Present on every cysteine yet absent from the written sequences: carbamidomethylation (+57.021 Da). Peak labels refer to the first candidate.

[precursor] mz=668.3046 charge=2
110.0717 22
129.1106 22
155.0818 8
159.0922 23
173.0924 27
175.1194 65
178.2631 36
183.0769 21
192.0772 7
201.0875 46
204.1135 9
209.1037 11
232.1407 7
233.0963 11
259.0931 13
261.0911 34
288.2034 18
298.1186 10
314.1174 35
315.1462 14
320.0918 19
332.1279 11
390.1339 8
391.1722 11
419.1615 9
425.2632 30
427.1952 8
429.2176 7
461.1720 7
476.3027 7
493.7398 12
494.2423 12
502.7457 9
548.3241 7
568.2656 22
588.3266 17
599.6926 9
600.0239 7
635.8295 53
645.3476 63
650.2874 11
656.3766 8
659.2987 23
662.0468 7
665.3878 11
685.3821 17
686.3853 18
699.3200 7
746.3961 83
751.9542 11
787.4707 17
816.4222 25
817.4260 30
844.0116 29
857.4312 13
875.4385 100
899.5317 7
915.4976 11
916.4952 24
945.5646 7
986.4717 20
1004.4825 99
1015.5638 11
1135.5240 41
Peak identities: {"immonium H": 110.0717, "a2": 173.0924, "y1": 175.1194, "b2-H2O": 183.0769, "b2": 201.0875, "int ME-CO": 233.0963, "int EE": 259.0931, "int ME": 261.0911, "y2": 288.2034, "b3-H2O": 314.1174, "b3": 332.1279, "int MEE": 390.1339, "y3": 425.2632, "y7-H2O²⁺": 429.2176, "b4": 461.1720, "y8-H2O²⁺": 493.7398, "y8-H2O²⁺ isotope": 494.2423, "y8²⁺": 502.7457, "y9²⁺": 568.2656, "y4": 588.3266, "y5": 645.3476, "parent-H2O²⁺": 659.2987, "y6": 746.3961, "y7-H2O": 857.4312, "y7": 875.4385, "y8-H2O": 986.4717, "y8": 1004.4825, "y9": 1135.5240}
Top hit: EAMEETGYHLR
Certainty: 99%
Other contenders: none in contention
Modified residues: none; Formula: C56H86N16O20S; Monoisotopic mass: 1334.5925 Da; Protein match: GDP-mannose pyrophosphatase (RHE_CH01485, Q2KA48); Location: 102-112; Species: Rhizobium etli; Order not shown by the fragments: E1-A2

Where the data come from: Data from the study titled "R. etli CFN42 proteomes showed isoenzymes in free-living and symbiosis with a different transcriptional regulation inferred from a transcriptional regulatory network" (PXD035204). Origin (species): Rhizobium etli CFN 42. The sample: strain: CFN42; material: free-living cells; setting: free-living culture; time: 6 h growth; medium: minimal medium with ammonium chloride and succinate. Proteins were digested with trypsin. The instrument in this experiment was LTQ; ions were fragmented by HCD.